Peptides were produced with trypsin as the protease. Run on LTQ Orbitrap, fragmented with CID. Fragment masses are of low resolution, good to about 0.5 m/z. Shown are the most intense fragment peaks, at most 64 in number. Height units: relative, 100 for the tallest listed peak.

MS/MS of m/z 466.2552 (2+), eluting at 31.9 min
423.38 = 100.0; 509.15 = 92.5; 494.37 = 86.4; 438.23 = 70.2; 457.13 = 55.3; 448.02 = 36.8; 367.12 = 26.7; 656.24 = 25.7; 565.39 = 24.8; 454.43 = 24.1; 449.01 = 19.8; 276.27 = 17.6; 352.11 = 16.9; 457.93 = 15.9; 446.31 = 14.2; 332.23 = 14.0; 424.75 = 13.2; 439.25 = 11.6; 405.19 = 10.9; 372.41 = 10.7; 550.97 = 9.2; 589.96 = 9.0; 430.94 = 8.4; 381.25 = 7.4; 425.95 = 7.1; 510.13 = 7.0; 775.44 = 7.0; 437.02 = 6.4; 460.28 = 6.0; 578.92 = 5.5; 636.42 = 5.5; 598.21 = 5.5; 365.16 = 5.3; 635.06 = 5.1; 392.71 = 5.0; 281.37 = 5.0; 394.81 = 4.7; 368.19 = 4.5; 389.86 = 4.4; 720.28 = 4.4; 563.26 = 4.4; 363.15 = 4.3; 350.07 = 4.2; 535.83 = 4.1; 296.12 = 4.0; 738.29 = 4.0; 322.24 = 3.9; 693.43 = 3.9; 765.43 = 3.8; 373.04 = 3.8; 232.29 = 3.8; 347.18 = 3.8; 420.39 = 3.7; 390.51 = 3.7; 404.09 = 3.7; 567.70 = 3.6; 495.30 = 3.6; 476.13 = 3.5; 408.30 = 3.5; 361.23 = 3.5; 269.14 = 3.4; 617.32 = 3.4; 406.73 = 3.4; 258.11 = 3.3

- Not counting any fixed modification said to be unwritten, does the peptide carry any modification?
  Yes, record cyclisation to pyroglutamate on the N-terminus.

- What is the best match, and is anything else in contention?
  (-17.03)-QAIAAAFTR 99%

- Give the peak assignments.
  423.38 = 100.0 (y3); 509.15 = 92.5 (b6); 494.37 = 86.4 (y4); 438.23 = 70.2 (b5); 457.13 = 55.3 (p-H2O++); 448.02 = 36.8 (none); 367.12 = 26.7 (b4); 656.24 = 25.7 (b7); 565.39 = 24.8 (y5); 454.43 = 24.1 (none); 449.01 = 19.8 (none); 276.27 = 17.6 (y2); 352.11 = 16.9 (none); 457.93 = 15.9 (none); 446.31 = 14.2 (none); 332.23 = 14.0 (none); 424.75 = 13.2 (none); 439.25 = 11.6 (b5 iso1); 405.19 = 10.9 (y3-H2O); 372.41 = 10.7 (none); 550.97 = 9.2 (none); 589.96 = 9.0 (none); 430.94 = 8.4 (none); 381.25 = 7.4 (none); 425.95 = 7.1 (none); 510.13 = 7.0 (b6 iso1); 775.44 = 7.0 (none); 437.02 = 6.4 (none); 460.28 = 6.0 (none); 578.92 = 5.5 (none); 636.42 = 5.5 (y6); 598.21 = 5.5 (none); 365.16 = 5.3 (none); 635.06 = 5.1 (none); 392.71 = 5.0 (none); 281.37 = 5.0 (none); 394.81 = 4.7 (none); 368.19 = 4.5 (b4 iso1); 389.86 = 4.4 (none); 720.28 = 4.4 (none); 563.26 = 4.4 (none); 363.15 = 4.3 (none); 350.07 = 4.2 (none); 535.83 = 4.1 (none); 296.12 = 4.0 (b3); 738.29 = 4.0 (none); 322.24 = 3.9 (none); 693.43 = 3.9 (none); 765.43 = 3.8 (none); 373.04 = 3.8 (none); 232.29 = 3.8 (none); 347.18 = 3.8 (none); 420.39 = 3.7 (none); 390.51 = 3.7 (none); 404.09 = 3.7 (none); 567.70 = 3.6 (none); 495.30 = 3.6 (y4 iso1); 476.13 = 3.5 (none); 408.30 = 3.5 (none); 361.23 = 3.5 (none); 269.14 = 3.4 (none); 617.32 = 3.4 (none); 406.73 = 3.4 (none); 258.11 = 3.3 (none)